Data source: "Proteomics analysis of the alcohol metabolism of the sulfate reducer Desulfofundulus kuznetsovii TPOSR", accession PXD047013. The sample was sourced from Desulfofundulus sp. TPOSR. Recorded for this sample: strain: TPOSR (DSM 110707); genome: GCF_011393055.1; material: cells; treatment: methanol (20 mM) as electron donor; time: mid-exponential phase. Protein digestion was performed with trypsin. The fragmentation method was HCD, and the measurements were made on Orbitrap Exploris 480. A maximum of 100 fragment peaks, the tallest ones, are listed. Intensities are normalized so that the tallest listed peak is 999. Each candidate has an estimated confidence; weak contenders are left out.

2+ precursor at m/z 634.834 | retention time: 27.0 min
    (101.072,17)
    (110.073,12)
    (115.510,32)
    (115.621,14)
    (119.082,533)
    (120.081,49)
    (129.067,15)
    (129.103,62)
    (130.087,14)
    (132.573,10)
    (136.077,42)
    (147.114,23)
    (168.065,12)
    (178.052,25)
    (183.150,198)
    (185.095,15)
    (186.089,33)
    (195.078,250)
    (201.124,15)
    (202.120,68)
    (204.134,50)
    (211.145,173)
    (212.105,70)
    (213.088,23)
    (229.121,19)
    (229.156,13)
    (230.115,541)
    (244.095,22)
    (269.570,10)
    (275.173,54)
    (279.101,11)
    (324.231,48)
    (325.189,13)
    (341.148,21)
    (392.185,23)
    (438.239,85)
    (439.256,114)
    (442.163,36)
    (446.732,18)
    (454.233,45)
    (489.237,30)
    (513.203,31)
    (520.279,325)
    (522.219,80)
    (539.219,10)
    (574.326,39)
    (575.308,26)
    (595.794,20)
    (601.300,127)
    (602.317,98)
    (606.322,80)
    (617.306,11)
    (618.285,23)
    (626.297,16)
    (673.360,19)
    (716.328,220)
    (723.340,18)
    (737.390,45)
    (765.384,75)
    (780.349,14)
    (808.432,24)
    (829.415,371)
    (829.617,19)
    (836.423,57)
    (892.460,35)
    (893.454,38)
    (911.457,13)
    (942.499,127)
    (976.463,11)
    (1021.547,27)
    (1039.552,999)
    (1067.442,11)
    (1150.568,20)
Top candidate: TQPLIDYYAGK (confidence 0.99)
Elemental formula: C59H89N13O18 | Protein: Adenylate kinase (adk, A0A1M6DJV5) | Measured neutral mass: 1267.653 Da | Termini: one end was not made by the enzyme | Residues whose order the peaks leave open: T1-Q2
Interpreted peaks:
- 147.114: y1
- 204.134: y2
- 275.173: y3
- 438.239: y4
- 601.300: y5
- 716.328: y6
- 829.415: y7
- 942.499: y8
- 1039.552: y9
- 520.279: y9++
- 230.115: b2
- 129.103: y1-H2O
- 130.087: y1-NH3
- 1021.547: y9-H2O
- 575.308: y10-H2O++
- 212.105: b2-H2O
- 213.088: b2-NH3
- 202.120: a2
- 129.067: AG internal
- 183.150: PL-CO internal
- 201.124: ID-CO internal
- 211.145: PL internal
- 229.121: ID internal
- 279.101: DY internal
- 324.231: PLI internal
- 392.185: IDY internal
- 439.256: PLID internal
- 442.163: DYY internal
- 513.203: DYYA internal
- 602.317: PLIDY internal
- 765.384: PLIDYY internal
- 101.072: imm. Q
- 136.077: imm. Y